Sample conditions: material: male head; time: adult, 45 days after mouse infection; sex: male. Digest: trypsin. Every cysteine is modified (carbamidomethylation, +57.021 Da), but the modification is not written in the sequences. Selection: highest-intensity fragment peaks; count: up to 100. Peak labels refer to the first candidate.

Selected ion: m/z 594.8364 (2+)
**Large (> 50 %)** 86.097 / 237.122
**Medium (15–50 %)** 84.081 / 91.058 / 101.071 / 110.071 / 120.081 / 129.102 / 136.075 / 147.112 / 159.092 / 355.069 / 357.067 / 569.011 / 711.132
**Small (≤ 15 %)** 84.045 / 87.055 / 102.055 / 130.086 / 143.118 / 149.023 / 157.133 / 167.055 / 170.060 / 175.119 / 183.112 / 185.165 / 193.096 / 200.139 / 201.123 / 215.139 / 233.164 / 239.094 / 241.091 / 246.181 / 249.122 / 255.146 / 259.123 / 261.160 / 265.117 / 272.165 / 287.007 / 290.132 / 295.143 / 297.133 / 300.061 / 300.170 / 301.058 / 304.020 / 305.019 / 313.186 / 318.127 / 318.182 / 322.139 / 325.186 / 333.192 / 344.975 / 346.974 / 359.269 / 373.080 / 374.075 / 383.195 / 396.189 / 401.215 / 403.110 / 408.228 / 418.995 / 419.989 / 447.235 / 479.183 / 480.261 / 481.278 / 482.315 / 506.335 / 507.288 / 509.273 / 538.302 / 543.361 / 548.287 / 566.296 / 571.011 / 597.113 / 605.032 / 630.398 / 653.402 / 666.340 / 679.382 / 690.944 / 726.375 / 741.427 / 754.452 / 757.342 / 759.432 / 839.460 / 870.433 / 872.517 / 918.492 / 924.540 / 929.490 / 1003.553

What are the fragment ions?
y1: 147.112
y2: 246.181
y3: 359.269
y4: 506.335
y5: 653.402
y6: 754.452
y8: 924.540
b2: 265.117
b3: 322.139
y1-H2O: 129.102
y1-NH3: 130.086
a2: 237.122
TFF internal: 396.189
FFL internal: 408.228
ITFF internal: 509.273
imm(K-NH3): 84.081
imm(L/I): 86.097
imm(F): 120.081
imm(Y): 136.075

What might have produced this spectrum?
TYGITFFLVK
Probability correct: 0.99

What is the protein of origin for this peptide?
Putative talin (G4V654), residues 330 to 339 (other genes whose proteins hold it: 2).

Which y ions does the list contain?
y1, y2, y3, y4, y5, y6 and y8.

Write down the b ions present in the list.
b2 and b3.